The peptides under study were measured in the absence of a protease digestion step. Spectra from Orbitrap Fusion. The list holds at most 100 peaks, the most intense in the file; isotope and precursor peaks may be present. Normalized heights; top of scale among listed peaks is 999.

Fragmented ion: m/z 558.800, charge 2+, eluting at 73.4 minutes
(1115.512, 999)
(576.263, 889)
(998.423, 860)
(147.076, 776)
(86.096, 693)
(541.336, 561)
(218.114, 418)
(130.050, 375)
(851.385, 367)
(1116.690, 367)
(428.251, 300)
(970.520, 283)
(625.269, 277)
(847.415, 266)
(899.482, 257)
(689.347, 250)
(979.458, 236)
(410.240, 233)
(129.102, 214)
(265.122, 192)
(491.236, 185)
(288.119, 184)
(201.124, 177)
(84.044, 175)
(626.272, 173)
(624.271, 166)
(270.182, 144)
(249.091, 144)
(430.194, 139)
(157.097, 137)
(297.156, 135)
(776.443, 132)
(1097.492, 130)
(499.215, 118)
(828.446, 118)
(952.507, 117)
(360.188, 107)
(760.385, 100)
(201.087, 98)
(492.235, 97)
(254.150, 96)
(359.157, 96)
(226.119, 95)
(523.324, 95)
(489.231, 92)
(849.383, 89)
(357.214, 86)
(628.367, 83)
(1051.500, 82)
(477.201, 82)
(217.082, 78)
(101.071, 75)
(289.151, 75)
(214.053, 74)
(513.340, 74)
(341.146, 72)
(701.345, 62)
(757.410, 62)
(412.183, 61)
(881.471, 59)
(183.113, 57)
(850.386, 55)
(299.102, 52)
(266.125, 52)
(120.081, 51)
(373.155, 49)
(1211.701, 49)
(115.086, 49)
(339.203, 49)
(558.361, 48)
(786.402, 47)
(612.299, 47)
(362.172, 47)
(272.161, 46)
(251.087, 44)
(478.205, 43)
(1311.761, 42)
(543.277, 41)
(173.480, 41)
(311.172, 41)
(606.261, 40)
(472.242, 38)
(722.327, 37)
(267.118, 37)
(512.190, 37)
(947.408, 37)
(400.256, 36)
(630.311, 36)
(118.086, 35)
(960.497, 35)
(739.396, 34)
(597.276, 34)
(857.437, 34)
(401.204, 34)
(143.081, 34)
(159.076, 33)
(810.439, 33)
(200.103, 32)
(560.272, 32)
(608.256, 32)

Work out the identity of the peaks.
mz,ion
147.076,y1 +Q
218.114,y2 +A
289.151,y3 +A
360.188,y4 +A
489.231,y5 +E
576.263,y6 +S
689.347,y7 +I
760.385,y8 +A
847.415,y9 +S
960.497,y10 +I
157.097,b2 +GV
270.182,b3 +I
357.214,b4 +S
428.251,b5 +A
541.336,b6 +I
628.367,b7 +S
757.410,b8 +E
828.446,b9 +A
899.482,b10 +A
970.520,b11 +A
130.050,y1-NH3
200.103,y2-H2O
201.087,y2-NH3
339.203,b4-H2O
410.240,b5-H2O
523.324,b6-H2O
739.396,b8-H2O
810.439,b9-H2O
881.471,b10-H2O
952.507,b11-H2O
129.102,a2
400.256,a5
513.340,a6
115.086,int. AA-CO
143.081,int. AA
159.076,int. SA
183.113,int. IS-H2O
201.124,int. IS
217.082,int. SE
254.150,int. ISA-H2O
272.161,int. ISA
288.119,int. SEA
359.157,int. SEAA
401.204,int. AISE
84.044,immonium E-H2O
86.096,immonium L/I
101.071,immonium Q

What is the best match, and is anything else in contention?
GVISAISEAAAQ 0.99

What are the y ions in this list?
y1, y2, y3, y4, y5, y6, y7, y8, y9 and y10.